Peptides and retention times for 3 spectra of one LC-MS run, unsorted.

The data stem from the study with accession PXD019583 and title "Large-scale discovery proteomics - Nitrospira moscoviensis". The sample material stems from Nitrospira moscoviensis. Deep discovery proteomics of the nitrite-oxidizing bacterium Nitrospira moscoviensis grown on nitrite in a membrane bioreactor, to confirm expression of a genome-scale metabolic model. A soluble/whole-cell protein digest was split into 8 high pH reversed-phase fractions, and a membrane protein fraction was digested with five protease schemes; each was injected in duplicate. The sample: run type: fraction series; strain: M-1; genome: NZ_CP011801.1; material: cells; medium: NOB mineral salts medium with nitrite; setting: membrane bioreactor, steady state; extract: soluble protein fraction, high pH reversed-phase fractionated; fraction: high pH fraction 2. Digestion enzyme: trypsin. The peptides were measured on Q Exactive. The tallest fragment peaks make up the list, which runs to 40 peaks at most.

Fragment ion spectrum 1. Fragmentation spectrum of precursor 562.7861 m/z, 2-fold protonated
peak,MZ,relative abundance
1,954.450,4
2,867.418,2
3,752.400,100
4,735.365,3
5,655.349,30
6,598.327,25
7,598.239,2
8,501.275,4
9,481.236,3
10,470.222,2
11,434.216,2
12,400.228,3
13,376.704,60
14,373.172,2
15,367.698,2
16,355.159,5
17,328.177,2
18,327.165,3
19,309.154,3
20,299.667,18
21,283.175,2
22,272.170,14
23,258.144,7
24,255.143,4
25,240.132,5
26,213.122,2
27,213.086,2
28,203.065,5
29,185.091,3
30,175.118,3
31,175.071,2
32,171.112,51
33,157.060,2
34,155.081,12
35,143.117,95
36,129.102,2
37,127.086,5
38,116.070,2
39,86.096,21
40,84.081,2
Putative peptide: GLSDPGPTQPR
Match probability: 99%
Peak identities: y1 = 175.118, y2 = 272.170, y3 = 400.228, y4 = 501.275, y5 = 598.327, y5^2+ = 299.667, y6 = 655.349, y6^2+ = 328.177, y7 = 752.400, y7^2+ = 376.704, y8 = 867.418, y8^2+ = 434.216, y9 = 954.450, b2 = 171.112, b3 = 258.144, b4 = 373.172, b5 = 470.222, y2-17 = 255.143, y7-18^2+ = 367.698, b3-18 = 240.132, b4-18 = 355.159, a2 = 143.117, internal PG-28 = 127.086, internal PG = 155.081, internal SD-28 = 175.071, internal DP-28 = 185.091, internal SD = 203.065, internal DP = 213.086, internal PTQ-18 = 309.154, internal PTQ = 327.165, internal PGPTQ = 481.236, immonium L/I = 86.096
RT: 22.0 min

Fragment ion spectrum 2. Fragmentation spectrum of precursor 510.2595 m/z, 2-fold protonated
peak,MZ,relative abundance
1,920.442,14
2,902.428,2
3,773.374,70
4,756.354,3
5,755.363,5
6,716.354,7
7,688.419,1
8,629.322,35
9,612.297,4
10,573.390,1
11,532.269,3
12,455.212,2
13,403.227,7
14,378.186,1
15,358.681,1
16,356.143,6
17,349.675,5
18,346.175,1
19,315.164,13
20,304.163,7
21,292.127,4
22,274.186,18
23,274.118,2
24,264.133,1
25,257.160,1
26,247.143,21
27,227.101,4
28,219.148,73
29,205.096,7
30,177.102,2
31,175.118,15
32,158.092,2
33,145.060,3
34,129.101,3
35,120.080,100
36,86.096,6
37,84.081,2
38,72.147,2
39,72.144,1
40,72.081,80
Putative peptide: VFGSPEEVR
Match probability: 99%
Peak identities: y1 = 175.118, y2 = 274.186, y3 = 403.227, y4 = 532.269, y5 = 629.322, y5^2+ = 315.164, y6 = 716.354, y6^2+ = 358.681, y7 = 773.374, y8 = 920.442, b2 = 247.143, b3 = 304.163, y1-17 = 158.092, y2-17 = 257.160, y5-17 = 612.297, y6-18^2+ = 349.675, y7-18 = 755.363, y7-17 = 756.354, y7-18^2+ = 378.186, y8-18 = 902.428, a2 = 219.148, internal GS = 145.060, internal FG-28 = 177.102, internal FG = 205.096, internal PE = 227.101, internal FGS-18 = 274.118, internal FGS = 292.127, internal PEE = 356.143, internal PEEV = 455.212, immonium V = 72.081, immonium F = 120.080
RT: 32.0 min

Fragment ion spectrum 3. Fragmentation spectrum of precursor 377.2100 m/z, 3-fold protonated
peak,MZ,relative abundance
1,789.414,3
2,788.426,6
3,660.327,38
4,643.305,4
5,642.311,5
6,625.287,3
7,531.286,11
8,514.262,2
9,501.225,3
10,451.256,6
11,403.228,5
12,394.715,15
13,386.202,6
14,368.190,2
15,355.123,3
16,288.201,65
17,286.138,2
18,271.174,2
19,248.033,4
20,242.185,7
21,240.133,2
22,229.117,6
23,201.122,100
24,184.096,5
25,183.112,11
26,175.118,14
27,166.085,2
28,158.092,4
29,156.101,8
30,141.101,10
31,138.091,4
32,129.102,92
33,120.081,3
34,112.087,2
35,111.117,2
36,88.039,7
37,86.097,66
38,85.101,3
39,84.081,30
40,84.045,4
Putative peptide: DLLKEQDLR
Match probability: 99%
Peak identities: y1 = 175.118, y2 = 288.201, y3 = 403.228, y4 = 531.286, y5 = 660.327, y6 = 788.426, y6^2+ = 394.715, y7^2+ = 451.256, b2 = 229.117, y1-17 = 158.092, y2-17 = 271.174, y3-17 = 386.202, y4-17 = 514.262, y5-18 = 642.311, y5-17 = 643.305, a1 = 88.039, a2 = 201.122, internal LK = 242.185, internal KEQD = 501.225, immonium E-18 = 84.045, immonium K-17 = 84.081, immonium L/I = 86.097, immonium R-17 = 112.087
RT: 35.6 min